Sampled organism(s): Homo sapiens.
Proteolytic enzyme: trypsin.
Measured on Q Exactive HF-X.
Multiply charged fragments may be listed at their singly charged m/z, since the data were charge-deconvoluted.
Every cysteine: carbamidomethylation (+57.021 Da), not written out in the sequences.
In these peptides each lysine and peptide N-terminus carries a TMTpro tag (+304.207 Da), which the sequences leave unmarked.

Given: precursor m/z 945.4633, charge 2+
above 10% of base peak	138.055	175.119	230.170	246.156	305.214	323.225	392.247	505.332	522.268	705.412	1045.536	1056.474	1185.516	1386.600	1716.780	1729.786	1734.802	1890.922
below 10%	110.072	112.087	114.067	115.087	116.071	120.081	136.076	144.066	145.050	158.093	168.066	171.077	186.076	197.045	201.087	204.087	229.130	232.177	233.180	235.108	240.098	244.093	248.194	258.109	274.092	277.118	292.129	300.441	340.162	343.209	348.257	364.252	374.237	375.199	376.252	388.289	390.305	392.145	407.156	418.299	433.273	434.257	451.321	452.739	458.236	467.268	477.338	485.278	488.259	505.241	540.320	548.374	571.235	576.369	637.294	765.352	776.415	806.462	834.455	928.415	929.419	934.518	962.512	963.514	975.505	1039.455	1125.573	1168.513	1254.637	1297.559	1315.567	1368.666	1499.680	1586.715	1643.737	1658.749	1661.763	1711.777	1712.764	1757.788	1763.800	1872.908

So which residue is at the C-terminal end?
Arginine, symbol R.

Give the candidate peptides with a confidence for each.
SLAEEQYQDFEAR (prob. 99%)

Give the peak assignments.
175.119 [y1+ +R] | 246.156 [y2+ +A] | 375.199 [y3+ +E] | 522.268 [y4+ +F] | 637.294 [y5+ +D] | 765.352 [y6+ +Q] | 928.415 [y7+ +Y] | 1056.474 [y8+ +Q] | 1185.516 [y9+ +E] | 392.247 [b1+ +S] | 505.332 [b2+ +L] | 576.369 [b3+ +A] | 705.412 [b4+ +E] | 834.455 [b5+ +E] | 962.512 [b6+ +Q] | 1125.573 [b7+ +Y] | 1368.666 [b9+ +QD] | 158.093 [y1-NH3+] | 229.130 [y2-NH3+] | 505.241 [y4-NH3+] | 1039.455 [y8-NH3+] | 364.252 [a1+] | 477.338 [a2+] | 548.374 [a3+] | 806.462 [a5+] | 934.518 [a6+] | 392.145 [int DFE] | 407.156 [int YQD] | 112.087 [imm R-NH3] | 120.081 [imm F] | 136.076 [imm Y] | 305.214 [tag ion] | 929.419 [y7+ M+1] | 963.514 [b6+ M+1]

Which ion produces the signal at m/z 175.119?
At m/z 175.119 the ion is y1+, which denotes the last residue (R), charge 1+.

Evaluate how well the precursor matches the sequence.
Computed m/z 945.4637, giving -0.4 ppm error.